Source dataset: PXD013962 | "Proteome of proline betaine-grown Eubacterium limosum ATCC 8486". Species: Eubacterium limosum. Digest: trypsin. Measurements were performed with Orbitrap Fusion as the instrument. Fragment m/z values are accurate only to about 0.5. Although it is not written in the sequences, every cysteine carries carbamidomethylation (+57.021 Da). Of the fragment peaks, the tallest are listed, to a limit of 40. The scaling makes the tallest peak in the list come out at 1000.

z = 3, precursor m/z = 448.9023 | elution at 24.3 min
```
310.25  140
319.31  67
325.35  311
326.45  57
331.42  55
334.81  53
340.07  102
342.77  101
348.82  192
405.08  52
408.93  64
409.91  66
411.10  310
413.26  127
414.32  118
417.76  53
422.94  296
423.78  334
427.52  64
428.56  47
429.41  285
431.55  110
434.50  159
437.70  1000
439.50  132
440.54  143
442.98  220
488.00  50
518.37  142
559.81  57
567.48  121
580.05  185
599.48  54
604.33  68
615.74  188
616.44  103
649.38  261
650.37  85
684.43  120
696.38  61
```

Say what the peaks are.
325.35 y5²⁺, 411.10 y10³⁺, 649.38 y5, 442.98 p-H2O³⁺, 348.82 b6²⁺, 615.74 y10²⁺, 310.25 y2, 567.48 y9²⁺, 650.37 y5 isotope, 696.38 b6

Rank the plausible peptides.
NPVHFTPIEYK
Estimated probability: 99%

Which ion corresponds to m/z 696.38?
The peak at m/z 696.38 belongs to b6, i.e. the first 6 residues (NPVHFT), charge 1+.

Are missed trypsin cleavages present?
Zero.